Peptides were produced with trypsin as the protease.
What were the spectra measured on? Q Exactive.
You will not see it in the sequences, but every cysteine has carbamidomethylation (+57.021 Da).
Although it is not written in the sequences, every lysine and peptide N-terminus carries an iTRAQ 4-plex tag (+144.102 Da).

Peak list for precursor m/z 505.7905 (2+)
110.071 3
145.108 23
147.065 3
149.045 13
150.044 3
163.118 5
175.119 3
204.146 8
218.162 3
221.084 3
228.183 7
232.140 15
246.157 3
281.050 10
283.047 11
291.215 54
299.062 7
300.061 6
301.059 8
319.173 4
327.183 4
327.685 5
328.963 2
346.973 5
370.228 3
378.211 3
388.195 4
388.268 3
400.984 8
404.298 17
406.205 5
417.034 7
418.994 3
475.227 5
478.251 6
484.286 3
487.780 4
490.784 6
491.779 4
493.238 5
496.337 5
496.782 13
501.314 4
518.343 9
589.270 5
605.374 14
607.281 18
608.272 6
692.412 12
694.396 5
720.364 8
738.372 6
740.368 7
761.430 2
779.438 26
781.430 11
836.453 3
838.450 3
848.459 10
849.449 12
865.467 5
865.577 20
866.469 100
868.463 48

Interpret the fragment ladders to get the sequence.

The neutral mass is 1009.566 Da for the 2+ precursor at m/z 505.7905.

y series, C-terminal end first, starting from the mass of water plus a proton (19.018):
y1 291.215: +272.197 = K(+144.10)
y2 404.298: +113.083 = L/I
y3 518.343: +114.045 = N
y4 605.374: +87.031 = S
y5 692.412: +87.038 = S
y6 779.438: +87.026 = S
Spacing between the final y ion and MH+: 231.14 = S with the terminal +144.10

b fragments, read from the N-terminus, starting with one proton (1.007):
b1 232.140: +231.133 = S with the terminal +144.10
b2 319.173: +87.033 = S
b3 406.205: +87.032 = S
b4 493.238: +87.033 = S
b5 607.281: +114.043 = N
b6 720.364: +113.083 = L/I
From the final b ion to the full peptide (MH+, water subtracted): 272.20 = K(+144.10)

Sequence matched: SSSSNLK (theoretical mass 1009.565 Da). The mass differences alone cannot distinguish L from I.

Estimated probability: 0.99
Fragment assignments: {"y1": 291.215, "y2": 404.298, "y3": 518.343, "y4": 605.374, "y5": 692.412, "y6": 779.438, "b1": 232.140, "b2": 319.173, "b3": 406.205, "b4": 493.238, "b5": 607.281, "b6": 720.364, "y3-NH3": 501.314, "y6-H2O": 761.430, "b3-H2O": 388.195, "b4-H2O": 475.227, "b5-H2O": 589.270, "a1": 204.146, "a3": 378.211, "precursor-H2O^2+": 496.782, "cleaved tag": 145.108}